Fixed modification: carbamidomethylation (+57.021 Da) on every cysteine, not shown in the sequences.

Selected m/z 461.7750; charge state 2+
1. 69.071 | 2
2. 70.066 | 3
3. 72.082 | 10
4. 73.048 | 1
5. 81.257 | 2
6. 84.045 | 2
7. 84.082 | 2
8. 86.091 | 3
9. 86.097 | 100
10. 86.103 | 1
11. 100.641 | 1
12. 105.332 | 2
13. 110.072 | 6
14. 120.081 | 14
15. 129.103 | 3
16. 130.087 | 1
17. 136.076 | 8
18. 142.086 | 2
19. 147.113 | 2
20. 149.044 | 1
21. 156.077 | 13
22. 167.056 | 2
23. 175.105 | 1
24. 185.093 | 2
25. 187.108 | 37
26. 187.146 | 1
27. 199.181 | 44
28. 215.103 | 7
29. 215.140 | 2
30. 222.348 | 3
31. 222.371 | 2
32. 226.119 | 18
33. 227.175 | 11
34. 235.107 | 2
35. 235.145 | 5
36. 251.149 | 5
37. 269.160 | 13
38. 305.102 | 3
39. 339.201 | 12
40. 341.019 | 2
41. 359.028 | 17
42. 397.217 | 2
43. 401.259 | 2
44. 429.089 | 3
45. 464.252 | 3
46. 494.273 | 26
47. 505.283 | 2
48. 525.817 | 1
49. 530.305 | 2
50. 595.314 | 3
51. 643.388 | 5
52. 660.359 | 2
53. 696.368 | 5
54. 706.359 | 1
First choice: ILTTPQLH
Reliability: 0.99
Next best: none in contention
Precursor mass error: +7.7 ppm; Matched intensity: 63%; Cleavages seen: 6 of 7; From protein: Phosphoacetylglucosamine mutase (SMACR_05188, A0A8S8ZSI7); Neutral mass: 921.535 Da; Peptide ends: one end was not made by the enzyme; Order not shown by the fragments: none
Ion assignments: imm(L/I) = 86.097, a2 = 199.181, y4 = 494.273, internal-PQ = 226.119, y2 = 269.160, y1 = 156.077, internal-PQL = 339.201, b2 = 227.175, imm(H) = 110.072, y6 = 696.368, y2-H2O = 251.149, y5 = 595.314, imm(P) = 70.066, internal-LT = 215.140, imm(Q-NH3) = 84.045, y3 = 397.217

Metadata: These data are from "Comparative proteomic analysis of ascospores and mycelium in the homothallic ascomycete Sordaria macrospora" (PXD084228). Source organism: Sordaria macrospora. Mycelium (liquid SWG, 4 days) or ascospores (solid SWG, 9-12 days) ground in liquid nitrogen, lysed; 12% SDS-PAGE lanes cut into 6 slices, in-gel digestion, C18 STAGE tips; nanoLC C18 on Q Exactive HF, data-dependent top-10 HCD. Conditions of this sample: genotype: wild type; medium: SWG medium. The peptides come from proteins digested with trypsin. Which instrument and fragmentation? Q Exactive HF and HCD.